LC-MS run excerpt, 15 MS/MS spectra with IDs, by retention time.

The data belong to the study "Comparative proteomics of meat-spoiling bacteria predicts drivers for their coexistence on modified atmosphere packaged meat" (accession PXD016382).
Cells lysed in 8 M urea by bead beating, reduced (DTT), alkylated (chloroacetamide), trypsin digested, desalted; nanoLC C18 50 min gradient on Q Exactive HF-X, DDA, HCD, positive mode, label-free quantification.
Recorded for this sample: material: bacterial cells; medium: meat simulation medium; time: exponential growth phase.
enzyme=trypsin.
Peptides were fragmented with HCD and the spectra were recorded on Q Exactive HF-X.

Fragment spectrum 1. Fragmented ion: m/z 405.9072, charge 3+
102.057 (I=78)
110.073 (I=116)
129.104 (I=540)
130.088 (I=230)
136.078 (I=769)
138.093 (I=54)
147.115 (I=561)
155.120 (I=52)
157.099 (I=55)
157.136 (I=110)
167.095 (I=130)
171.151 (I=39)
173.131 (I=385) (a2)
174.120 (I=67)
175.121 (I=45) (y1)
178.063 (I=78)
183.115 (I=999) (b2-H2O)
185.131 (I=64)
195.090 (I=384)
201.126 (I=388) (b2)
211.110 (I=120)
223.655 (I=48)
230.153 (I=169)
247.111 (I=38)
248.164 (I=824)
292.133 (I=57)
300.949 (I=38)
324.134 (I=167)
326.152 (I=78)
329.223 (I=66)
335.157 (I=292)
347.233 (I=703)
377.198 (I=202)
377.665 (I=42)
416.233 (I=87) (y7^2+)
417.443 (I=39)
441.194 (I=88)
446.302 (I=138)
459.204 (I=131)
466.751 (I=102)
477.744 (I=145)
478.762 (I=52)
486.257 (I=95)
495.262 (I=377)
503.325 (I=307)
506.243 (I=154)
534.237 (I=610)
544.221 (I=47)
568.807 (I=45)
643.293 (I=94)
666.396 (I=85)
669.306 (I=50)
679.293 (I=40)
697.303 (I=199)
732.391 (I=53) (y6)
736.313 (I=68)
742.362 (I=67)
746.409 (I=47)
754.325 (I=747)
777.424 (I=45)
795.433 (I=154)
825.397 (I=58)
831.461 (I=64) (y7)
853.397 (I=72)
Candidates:
- TVAIVANM[Oxidation]KPR, probability 90%
Calculated mass: 1214.6805 Da
Backbone bonds with an ion: 4 of 10
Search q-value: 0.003
Order taken from the database: T1-V2, A3-I4, A6-P10

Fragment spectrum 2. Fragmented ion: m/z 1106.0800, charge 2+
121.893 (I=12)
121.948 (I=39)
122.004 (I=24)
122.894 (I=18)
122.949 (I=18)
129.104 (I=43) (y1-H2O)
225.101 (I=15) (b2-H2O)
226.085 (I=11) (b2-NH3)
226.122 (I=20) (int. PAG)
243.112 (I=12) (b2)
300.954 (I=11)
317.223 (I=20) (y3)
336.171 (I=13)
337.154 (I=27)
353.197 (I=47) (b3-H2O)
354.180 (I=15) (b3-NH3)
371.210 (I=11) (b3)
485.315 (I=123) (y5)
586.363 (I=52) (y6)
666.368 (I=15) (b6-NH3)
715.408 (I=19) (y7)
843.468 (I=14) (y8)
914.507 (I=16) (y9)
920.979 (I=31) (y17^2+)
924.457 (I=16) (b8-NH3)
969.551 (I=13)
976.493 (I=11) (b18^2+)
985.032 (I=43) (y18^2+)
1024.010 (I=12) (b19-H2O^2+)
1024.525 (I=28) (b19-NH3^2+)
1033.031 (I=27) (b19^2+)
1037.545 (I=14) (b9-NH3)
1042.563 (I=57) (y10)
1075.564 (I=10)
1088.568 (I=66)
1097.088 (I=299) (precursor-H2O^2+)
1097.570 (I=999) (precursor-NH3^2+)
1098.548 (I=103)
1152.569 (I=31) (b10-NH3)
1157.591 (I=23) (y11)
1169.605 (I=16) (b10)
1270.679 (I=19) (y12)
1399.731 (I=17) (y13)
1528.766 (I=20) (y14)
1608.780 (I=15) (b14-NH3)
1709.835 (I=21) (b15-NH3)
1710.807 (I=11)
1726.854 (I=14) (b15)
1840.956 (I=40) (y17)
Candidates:
- QNKPSKEELDQAQETPAGIK, probability 99%
Calculated mass: 2210.1179 Da
Backbone bonds with an ion: 15 of 19
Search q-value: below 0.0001
Species: Leuconostoc gelidum
Order taken from the database: Q1-N2, P4-K6, P16-A17

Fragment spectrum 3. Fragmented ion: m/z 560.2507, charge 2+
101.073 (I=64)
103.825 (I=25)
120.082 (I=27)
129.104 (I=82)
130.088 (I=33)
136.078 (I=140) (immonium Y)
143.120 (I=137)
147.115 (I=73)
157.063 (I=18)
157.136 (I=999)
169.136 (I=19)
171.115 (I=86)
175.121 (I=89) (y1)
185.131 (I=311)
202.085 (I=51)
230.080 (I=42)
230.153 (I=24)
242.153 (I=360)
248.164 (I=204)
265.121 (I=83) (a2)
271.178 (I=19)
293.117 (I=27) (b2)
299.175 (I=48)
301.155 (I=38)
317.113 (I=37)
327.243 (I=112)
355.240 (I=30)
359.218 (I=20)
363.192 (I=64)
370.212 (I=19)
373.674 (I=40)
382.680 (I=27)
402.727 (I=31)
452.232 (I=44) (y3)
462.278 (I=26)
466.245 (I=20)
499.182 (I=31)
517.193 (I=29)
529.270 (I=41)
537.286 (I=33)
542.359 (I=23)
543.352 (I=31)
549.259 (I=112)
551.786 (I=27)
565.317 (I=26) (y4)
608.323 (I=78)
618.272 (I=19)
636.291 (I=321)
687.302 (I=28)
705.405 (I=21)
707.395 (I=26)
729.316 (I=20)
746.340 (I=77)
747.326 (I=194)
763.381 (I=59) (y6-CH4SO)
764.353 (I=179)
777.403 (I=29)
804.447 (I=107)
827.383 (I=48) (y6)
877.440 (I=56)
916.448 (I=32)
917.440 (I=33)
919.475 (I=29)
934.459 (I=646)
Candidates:
- YEDM[Oxidation]IYNR, probability 90%
Calculated mass: 1118.4703 Da
Backbone bonds with an ion: 4 of 7
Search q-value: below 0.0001
Order taken from the database: Y1-E2, D3-M4, Y6-N7
Further peaks fit a co-eluting peptide: AIGLQSGEDTK, charge 2, m/z 559.79; its peaks: y1 147.12, b2 185.13, b3 242.15, y2 248.16, b4 355.24, y3 363.19, y5 549.26, y6 636.29, y7 764.35, y8 877.44, y9 934.46

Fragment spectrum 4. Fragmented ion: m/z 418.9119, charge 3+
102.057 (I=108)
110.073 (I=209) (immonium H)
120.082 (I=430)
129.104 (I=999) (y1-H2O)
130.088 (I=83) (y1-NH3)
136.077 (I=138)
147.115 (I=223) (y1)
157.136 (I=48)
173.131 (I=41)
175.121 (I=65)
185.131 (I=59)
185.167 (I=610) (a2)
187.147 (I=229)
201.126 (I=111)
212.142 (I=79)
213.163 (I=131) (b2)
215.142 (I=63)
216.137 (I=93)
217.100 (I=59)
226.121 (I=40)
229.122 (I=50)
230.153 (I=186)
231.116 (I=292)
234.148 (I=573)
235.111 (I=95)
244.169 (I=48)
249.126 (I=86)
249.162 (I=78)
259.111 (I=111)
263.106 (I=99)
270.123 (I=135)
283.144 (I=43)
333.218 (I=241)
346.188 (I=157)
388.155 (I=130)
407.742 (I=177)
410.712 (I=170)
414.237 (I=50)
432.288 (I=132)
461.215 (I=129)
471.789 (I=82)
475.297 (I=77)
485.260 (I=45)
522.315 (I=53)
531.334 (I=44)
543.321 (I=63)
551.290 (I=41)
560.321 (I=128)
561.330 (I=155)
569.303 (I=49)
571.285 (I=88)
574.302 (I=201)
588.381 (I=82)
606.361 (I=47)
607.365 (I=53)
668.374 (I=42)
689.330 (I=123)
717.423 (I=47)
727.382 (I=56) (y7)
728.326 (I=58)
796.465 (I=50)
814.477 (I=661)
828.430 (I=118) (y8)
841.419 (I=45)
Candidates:
- IVTLTGTDAHVK, probability 90%
Calculated mass: 1253.6980 Da
Backbone bonds with an ion: 4 of 11
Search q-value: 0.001
Order taken from the database: I1-V2, T3-L4, G6-V11
Further peaks fit a co-eluting peptide: FDIDGNR, charge 2, m/z 418.70; its peaks: y1 175.12, b2 263.11, y3 346.19, y4 461.22, y5 574.30, y6 689.33

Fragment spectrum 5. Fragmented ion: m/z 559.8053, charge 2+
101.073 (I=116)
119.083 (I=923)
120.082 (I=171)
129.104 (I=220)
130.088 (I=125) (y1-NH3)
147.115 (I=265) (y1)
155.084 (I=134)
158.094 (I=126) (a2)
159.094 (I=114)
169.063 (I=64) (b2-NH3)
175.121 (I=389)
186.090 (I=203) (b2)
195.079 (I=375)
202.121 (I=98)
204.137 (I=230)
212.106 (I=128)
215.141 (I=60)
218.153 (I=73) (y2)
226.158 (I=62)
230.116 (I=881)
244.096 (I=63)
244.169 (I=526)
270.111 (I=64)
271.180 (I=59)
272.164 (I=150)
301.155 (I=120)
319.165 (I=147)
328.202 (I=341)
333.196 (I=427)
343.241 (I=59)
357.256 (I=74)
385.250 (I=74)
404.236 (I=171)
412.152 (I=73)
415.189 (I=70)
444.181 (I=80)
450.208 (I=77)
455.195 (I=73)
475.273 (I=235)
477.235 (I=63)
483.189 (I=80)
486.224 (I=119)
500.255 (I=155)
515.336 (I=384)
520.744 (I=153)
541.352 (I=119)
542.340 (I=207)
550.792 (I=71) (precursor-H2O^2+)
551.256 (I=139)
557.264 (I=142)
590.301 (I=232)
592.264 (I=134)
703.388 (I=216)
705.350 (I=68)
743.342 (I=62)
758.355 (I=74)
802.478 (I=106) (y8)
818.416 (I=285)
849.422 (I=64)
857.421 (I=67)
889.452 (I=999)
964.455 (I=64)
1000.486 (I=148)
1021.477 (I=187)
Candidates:
- ANMGSVIVEAK, probability 90%
Calculated mass: 1117.5801 Da
Backbone bonds with an ion: 4 of 10
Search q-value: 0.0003
Order taken from the database: A1-N2, G4-E9

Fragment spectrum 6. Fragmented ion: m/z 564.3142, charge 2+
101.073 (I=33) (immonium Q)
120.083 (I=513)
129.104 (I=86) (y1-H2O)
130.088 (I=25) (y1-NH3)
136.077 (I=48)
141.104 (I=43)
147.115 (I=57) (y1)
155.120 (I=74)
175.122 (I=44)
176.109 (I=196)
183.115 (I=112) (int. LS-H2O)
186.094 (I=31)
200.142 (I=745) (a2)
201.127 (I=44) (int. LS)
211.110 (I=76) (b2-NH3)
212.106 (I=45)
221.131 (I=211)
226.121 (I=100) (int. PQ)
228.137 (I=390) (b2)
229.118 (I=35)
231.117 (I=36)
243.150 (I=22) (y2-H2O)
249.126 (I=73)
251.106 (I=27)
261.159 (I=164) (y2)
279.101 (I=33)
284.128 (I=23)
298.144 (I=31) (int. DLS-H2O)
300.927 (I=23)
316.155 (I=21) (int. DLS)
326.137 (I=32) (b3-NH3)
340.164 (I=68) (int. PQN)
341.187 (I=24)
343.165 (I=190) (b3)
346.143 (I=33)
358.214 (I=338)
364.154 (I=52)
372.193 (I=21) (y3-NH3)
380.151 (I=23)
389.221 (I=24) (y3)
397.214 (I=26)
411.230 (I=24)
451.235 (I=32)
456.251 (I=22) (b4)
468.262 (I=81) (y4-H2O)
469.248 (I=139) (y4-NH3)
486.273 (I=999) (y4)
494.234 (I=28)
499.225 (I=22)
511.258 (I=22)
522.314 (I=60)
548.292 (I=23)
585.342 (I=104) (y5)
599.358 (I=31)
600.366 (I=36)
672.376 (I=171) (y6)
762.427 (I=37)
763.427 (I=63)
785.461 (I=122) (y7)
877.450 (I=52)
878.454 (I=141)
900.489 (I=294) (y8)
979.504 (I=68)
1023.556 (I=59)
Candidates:
- NLDLSVPQNK, probability 99%
Calculated mass: 1126.5982 Da
Backbone bonds with an ion: 8 of 9
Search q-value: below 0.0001
Species: Leuconostoc gasicomitatum
Order taken from the database: N1-L2
Further peaks fit a co-eluting peptide: FTDYLQPNK, charge 2, m/z 563.29; its peaks: b2 249.13, y3 358.21, b3 364.15, y5 599.36, y6 762.43, y7 877.45

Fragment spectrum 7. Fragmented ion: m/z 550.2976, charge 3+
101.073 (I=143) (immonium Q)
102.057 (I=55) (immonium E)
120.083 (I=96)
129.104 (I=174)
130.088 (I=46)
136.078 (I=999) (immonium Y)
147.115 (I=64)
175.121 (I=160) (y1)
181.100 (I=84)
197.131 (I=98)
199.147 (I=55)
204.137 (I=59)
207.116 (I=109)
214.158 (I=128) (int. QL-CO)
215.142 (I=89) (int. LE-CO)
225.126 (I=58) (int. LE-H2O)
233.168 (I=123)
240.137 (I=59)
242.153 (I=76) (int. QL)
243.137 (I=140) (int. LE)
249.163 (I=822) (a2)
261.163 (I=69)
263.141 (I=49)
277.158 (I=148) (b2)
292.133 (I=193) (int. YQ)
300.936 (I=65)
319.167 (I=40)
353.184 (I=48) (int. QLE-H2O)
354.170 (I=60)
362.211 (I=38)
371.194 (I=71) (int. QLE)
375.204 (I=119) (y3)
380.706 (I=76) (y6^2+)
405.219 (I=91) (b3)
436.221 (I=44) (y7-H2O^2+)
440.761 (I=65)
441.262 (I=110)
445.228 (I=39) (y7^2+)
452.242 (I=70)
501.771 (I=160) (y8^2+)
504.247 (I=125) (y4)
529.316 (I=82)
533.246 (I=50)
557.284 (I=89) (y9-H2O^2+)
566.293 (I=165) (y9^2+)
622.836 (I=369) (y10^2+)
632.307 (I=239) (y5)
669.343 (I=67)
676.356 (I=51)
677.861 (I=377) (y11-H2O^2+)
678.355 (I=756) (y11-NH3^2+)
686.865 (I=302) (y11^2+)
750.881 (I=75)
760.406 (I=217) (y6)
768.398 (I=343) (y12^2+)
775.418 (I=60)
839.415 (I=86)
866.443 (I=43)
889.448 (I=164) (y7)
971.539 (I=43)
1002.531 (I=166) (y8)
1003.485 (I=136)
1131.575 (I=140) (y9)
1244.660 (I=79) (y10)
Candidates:
- LYQLELEKQEAER, probability 99%
Calculated mass: 1647.8468 Da
Backbone bonds with an ion: 11 of 12
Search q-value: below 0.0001
Order taken from the database: A11-E12

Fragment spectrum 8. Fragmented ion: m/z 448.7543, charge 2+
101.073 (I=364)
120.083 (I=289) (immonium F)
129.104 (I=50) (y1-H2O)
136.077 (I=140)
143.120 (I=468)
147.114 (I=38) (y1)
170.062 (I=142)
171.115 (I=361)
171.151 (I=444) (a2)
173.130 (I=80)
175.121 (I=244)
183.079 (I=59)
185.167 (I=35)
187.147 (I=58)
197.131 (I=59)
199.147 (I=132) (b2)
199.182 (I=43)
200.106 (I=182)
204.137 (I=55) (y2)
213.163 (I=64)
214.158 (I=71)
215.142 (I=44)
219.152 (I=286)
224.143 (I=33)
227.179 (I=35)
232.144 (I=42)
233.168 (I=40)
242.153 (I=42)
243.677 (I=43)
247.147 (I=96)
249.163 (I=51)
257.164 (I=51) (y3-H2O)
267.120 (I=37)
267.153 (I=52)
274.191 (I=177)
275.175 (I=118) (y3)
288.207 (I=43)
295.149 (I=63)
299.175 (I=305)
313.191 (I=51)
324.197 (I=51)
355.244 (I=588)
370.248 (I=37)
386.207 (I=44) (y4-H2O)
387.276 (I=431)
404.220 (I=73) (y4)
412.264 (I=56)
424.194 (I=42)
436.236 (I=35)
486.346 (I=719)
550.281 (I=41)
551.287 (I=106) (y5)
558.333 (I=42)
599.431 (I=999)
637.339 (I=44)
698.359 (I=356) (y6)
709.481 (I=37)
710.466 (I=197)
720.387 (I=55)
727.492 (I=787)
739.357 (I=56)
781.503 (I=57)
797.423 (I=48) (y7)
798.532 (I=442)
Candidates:
- VVFFEAGK, probability 99%
Calculated mass: 895.4804 Da
Backbone bonds with an ion: 7 of 7
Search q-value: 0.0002
Order taken from the database: none
Further peaks fit a co-eluting peptide: VAQLVLVR, charge 2, m/z 449.30; its peaks: b2 171.12, y1 175.12, y2 274.19, b3 299.18, y3 387.28, b4 412.26, y4 486.35, y5 599.43, y6 727.49, y7 798.53

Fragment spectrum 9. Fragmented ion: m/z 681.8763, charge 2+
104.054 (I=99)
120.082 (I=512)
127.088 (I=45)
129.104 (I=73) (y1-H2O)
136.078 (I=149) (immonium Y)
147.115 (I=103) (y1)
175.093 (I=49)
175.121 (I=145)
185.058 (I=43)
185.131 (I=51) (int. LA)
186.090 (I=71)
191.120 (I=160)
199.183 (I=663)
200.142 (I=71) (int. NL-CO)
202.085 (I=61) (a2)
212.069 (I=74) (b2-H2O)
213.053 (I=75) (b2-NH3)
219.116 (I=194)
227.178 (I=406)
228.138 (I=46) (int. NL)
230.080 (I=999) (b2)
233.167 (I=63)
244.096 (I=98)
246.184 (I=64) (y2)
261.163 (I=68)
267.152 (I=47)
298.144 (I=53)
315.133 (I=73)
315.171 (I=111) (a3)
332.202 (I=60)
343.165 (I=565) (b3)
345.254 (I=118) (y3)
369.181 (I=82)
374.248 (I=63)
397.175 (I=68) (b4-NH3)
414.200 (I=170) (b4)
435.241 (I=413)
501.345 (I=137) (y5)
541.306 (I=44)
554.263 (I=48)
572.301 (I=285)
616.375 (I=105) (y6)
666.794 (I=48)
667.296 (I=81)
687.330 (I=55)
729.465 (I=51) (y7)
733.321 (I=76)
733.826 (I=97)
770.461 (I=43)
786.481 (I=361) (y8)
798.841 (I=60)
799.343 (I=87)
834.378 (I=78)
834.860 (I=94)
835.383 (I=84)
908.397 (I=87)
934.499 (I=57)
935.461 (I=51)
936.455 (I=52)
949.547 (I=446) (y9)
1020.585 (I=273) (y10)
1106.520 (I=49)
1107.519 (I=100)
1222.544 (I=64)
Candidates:
- DNLAYGIDGVVVK, probability 99%
Calculated mass: 1361.7191 Da
Backbone bonds with an ion: 10 of 12
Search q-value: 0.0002
Order taken from the database: D1-N2, G9-V10
Further peaks fit a co-eluting peptide: ILFAMDQDGNTFDHPYR, charge 3, m/z 680.66; its peaks: y1 175.12, b2 227.18, b3 374.25, y3 435.24, y4 572.30, y5 687.33, y9 1106.52

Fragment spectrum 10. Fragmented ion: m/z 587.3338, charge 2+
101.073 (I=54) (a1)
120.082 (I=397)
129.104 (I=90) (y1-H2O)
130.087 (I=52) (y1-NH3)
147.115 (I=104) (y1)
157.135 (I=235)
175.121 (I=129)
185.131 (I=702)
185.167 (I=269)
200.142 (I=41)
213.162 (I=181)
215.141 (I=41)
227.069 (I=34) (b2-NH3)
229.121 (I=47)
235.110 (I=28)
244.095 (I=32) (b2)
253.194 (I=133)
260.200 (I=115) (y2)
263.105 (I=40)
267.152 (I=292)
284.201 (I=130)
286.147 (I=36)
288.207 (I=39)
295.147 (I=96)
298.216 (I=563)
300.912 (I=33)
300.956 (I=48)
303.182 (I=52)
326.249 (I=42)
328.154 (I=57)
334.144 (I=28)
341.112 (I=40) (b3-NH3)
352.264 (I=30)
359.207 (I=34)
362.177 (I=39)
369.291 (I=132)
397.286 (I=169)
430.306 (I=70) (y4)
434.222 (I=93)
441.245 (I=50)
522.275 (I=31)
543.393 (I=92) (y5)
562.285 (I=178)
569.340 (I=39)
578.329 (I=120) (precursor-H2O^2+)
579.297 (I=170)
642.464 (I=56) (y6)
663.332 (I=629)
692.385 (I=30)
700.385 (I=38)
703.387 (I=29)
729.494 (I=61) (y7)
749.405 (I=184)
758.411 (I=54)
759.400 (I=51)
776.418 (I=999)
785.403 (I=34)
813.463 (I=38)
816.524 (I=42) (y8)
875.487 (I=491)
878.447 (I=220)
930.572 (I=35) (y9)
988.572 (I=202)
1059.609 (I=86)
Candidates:
- QDNSSVLGILK, probability 90%
Calculated mass: 1172.6401 Da
Backbone bonds with an ion: 8 of 10
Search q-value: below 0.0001
Order taken from the database: Q1-D2, G8-I9
Further peaks fit a co-eluting peptide: LALVLTQMQR, charge 2, m/z 586.85; its peaks: y1 175.12, b2 185.13, b3 298.22, y2 303.18, b4 397.29, y3 434.22, y4 562.29, y5 663.33, y6 776.42, y7 875.49, y8 988.57, y9 1059.61

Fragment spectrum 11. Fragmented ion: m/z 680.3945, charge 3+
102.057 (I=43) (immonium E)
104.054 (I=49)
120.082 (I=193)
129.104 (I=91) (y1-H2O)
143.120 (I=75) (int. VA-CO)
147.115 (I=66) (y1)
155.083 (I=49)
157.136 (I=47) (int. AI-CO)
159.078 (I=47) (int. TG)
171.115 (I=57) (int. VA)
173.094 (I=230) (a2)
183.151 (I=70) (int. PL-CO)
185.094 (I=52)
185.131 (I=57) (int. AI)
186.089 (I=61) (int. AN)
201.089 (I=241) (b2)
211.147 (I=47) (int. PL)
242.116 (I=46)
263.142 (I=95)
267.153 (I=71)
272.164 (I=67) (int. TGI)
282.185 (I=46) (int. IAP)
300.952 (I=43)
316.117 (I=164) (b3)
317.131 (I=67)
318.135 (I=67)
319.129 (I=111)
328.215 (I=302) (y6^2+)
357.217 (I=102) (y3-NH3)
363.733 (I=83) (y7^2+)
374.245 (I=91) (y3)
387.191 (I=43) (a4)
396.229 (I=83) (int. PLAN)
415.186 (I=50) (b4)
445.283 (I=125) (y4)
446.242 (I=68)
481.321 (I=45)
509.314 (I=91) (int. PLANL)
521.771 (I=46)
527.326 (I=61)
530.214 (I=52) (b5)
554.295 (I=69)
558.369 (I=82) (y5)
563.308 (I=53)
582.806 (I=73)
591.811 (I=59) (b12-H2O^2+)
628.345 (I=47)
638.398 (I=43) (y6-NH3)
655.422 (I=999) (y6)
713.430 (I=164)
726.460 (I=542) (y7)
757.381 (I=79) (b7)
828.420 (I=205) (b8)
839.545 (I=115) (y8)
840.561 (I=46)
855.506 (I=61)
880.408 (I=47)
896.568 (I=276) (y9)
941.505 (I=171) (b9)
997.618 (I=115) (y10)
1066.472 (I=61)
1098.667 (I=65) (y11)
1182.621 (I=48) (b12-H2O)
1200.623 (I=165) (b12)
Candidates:
- AEDVDKVAITTGIAPLANLK, probability 99%
Calculated mass: 2038.1310 Da
Backbone bonds with an ion: 16 of 19
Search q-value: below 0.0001
Order taken from the database: A1-E2, K6-V7, N18-L19

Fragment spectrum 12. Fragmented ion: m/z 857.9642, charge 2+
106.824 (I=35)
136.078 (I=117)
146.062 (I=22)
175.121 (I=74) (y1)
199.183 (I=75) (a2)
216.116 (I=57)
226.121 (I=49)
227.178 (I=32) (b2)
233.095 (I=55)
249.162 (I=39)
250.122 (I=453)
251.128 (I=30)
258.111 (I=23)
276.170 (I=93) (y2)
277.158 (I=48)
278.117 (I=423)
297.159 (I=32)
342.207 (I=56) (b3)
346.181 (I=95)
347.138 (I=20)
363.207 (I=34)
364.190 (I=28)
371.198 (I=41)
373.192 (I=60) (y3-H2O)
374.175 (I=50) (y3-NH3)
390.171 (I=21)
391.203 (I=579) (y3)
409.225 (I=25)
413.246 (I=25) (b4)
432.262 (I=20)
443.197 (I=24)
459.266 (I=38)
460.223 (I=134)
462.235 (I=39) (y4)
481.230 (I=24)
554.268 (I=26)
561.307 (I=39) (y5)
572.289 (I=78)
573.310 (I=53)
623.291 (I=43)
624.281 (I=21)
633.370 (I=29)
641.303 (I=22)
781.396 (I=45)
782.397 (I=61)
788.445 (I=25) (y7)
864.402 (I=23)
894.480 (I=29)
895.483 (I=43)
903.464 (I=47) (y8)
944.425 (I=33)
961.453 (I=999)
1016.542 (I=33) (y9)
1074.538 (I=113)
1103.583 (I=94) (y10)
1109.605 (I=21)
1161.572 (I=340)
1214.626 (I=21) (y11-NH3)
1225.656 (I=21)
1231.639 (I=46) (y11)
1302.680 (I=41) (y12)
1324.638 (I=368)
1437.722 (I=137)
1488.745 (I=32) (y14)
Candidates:
- IIDAAQSLDQVVADTR, probability 90%
Calculated mass: 1713.8897 Da
Backbone bonds with an ion: 13 of 15
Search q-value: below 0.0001
Species: Leuconostoc gasicomitatum
Order taken from the database: Q10-V11
Further peaks fit a co-eluting peptide: NYLYSIPYEYYAR, charge 2, m/z 857.92; its peaks: b2 278.12, y3 409.23, b4 554.27, y4 572.29, b5 641.30, y6 864.40, y7 961.45, y8 1074.54, y9 1161.57, y10 1324.64, y11 1437.72

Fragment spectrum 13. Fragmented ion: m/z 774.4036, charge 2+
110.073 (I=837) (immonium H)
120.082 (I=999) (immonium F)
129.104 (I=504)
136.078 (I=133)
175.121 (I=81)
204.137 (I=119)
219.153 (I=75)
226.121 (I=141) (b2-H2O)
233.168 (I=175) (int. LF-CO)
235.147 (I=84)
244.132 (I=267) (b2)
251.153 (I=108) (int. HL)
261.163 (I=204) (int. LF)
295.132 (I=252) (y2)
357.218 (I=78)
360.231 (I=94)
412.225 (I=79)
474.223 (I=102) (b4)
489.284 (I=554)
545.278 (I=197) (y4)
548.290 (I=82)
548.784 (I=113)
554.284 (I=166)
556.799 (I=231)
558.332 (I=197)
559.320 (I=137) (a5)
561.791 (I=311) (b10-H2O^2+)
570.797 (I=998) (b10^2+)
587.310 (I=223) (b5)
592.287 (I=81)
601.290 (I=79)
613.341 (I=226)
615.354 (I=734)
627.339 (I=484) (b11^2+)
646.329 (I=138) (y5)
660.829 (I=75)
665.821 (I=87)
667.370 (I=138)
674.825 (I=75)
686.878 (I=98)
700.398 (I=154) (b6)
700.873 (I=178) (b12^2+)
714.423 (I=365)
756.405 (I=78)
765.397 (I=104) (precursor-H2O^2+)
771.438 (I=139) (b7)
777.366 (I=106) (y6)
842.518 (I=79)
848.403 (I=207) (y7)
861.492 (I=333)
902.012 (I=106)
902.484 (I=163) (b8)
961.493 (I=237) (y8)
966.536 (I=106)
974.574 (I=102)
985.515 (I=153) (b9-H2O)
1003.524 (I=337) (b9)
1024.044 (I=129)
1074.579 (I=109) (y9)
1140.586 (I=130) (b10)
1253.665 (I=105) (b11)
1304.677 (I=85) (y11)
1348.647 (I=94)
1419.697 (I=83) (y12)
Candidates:
- KDTEILAMTHLFE, probability 99%
Calculated mass: 1546.7701 Da
Backbone bonds with an ion: 11 of 12
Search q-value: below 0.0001
Order taken from the database: T3-E4

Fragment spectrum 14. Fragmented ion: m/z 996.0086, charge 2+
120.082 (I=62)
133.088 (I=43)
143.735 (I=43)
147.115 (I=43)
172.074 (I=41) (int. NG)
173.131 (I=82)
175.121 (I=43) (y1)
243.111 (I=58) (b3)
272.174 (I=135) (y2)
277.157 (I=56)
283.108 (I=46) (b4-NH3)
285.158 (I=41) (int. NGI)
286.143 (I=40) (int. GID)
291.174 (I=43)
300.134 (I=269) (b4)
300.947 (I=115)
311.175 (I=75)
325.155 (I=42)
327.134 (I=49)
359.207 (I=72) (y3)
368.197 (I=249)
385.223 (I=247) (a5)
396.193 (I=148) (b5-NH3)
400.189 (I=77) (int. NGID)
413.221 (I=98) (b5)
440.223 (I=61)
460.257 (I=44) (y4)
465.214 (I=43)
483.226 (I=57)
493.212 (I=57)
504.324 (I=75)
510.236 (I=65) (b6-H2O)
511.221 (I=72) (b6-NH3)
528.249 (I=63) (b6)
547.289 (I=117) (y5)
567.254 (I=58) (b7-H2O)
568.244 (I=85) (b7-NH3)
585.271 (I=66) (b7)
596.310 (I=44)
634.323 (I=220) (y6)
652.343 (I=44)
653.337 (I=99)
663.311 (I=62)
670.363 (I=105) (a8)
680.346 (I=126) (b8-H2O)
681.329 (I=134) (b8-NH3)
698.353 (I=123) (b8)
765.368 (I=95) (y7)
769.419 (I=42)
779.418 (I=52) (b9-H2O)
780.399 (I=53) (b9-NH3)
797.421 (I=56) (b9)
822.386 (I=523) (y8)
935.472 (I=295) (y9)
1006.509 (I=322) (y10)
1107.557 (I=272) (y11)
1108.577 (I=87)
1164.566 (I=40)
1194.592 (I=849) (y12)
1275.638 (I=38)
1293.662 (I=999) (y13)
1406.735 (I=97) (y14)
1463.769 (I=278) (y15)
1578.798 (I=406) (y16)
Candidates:
- GANGIDGIVSTALGMSSTSPR, probability 99%
Calculated mass: 1989.9790 Da
Backbone bonds with an ion: 18 of 20
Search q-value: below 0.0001
Species: Leuconostoc gasicomitatum
Order taken from the database: G1-N3

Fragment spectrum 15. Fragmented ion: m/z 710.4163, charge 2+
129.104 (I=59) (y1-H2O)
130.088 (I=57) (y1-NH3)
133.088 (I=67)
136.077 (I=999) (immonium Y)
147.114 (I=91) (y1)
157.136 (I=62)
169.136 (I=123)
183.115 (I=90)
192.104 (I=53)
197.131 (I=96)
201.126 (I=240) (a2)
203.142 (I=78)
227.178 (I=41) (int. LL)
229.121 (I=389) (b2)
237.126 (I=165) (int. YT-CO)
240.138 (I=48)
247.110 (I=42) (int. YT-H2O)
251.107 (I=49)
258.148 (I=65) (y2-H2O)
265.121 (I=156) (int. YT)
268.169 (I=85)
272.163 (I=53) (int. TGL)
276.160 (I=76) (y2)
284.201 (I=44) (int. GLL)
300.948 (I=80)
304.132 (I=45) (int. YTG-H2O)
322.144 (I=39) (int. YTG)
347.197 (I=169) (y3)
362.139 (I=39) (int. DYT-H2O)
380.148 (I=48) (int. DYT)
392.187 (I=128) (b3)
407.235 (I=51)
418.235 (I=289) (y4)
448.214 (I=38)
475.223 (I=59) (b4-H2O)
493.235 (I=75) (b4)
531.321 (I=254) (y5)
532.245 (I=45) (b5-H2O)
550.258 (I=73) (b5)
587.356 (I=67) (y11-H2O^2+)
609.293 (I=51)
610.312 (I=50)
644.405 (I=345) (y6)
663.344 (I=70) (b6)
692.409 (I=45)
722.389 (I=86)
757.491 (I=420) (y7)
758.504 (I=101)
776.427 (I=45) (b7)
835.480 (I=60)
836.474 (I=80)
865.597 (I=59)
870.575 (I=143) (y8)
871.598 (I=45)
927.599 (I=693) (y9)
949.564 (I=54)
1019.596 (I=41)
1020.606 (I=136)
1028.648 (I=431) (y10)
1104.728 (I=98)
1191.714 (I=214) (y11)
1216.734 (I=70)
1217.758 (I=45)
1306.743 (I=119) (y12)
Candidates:
- LDYTGLLLLAAEK, probability 99%
Calculated mass: 1418.8021 Da
Backbone bonds with an ion: 12 of 12
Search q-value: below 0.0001
Species: Leuconostoc gasicomitatum
Order taken from the database: none